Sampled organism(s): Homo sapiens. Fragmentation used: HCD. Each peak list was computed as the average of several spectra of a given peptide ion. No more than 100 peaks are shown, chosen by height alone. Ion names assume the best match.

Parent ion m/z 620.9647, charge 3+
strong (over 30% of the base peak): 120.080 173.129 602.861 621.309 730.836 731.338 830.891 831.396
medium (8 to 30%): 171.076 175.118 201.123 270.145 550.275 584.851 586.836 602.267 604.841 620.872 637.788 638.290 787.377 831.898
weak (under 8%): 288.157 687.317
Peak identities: 550.275 -> y5, 637.788 -> y11²⁺, 730.836 -> y12²⁺ +W, 830.891 -> y14²⁺ +TV, 201.123 -> y2-H2O, 638.290 -> y11²⁺ iso1, 731.338 -> y12²⁺ iso1, 831.396 -> y14²⁺ iso1, 831.898 -> y14²⁺ iso2
Proposed sequence: EATVWKDIHC(+57.02)ATTESI, probability 90%
Chemical formula: C80H125N21O28S
Calculated monoisotopic mass: 1859.8724 Da
Bond coverage: 4 of 15
From protein: Synaptotagmin-10 (SYT10, Q6XYQ8)
Species: Homo sapiens
Order taken from the database: E1-A2, T3-V4, K6-A11, T12-I16